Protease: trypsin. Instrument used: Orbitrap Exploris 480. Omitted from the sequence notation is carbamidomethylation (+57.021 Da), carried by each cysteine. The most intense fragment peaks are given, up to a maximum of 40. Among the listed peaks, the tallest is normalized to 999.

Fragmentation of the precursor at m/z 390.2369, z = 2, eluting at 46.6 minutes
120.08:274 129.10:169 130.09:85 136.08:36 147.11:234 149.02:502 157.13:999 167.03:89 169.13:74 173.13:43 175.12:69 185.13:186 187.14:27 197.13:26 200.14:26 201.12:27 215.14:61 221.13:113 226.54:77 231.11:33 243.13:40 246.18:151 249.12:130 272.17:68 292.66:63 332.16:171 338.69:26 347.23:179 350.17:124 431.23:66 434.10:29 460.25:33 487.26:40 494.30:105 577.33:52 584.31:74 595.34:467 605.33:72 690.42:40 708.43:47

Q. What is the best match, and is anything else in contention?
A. ALTFTVK
Match confidence: 99%

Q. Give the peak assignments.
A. 157.13 [a2], 595.34 [y5], 120.08 [immonium F], 147.11 [y1], 185.13 [b2], 347.23 [y3], 332.16 [internal TFT-H2O], 129.10 [y1-H2O], 246.18 [y2], 249.12 [internal TF], 350.17 [internal TFT], 221.13 [internal TF-CO], 494.30 [y4], 130.09 [y1-NH3], 215.14 [internal LT], 577.33 [y5-H2O], 708.43 [y6], 173.13 [internal TV-CO], 690.42 [y6-H2O], 231.11 [internal TF-H2O], 201.12 [internal TV], 187.14 [internal LT-CO], 197.13 [internal LT-H2O]

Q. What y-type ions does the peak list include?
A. y1, y2, y3, y4, y5 and y6.

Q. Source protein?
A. Uncharacterized protein (Ferpe_1343, H9UD27), residues 250 to 256.

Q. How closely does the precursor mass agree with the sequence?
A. Error +0.5 ppm vs. calculated m/z 390.2367.

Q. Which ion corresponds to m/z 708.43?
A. m/z 708.43 is assigned as y6, that is, the last 6 residues (LTFTVK), charge 1+.